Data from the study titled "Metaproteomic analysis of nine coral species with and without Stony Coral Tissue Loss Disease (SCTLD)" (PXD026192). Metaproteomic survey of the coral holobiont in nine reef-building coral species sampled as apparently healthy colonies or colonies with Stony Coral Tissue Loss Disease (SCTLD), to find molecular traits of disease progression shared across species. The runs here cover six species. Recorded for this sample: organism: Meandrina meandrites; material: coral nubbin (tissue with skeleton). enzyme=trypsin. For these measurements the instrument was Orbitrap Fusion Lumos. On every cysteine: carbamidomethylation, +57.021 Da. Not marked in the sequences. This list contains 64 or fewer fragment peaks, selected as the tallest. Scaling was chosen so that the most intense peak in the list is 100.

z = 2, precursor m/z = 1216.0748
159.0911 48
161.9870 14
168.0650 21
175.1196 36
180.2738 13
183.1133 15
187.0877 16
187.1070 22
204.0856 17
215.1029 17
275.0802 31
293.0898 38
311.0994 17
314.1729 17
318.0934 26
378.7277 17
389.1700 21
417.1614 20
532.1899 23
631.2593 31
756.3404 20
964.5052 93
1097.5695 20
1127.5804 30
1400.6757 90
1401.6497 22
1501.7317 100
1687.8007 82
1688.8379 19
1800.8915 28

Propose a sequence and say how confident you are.
DVDSDVLWTWSYPTITETFR
Estimated confidence: 99%

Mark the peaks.
ion	m/z
y12	1501.73
y8	964.51
y11	1400.68
y13	1687.80
imm W	159.09
y1	175.12
b6	631.26
y9	1127.58
y14	1800.89
int(DSD)	318.09
b5	532.19
a2	187.11
b4	417.16
b2	215.10

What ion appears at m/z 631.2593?
m/z 631.2593 corresponds to b6, i.e. the first 6 residues (DVDSDV), charge 1+.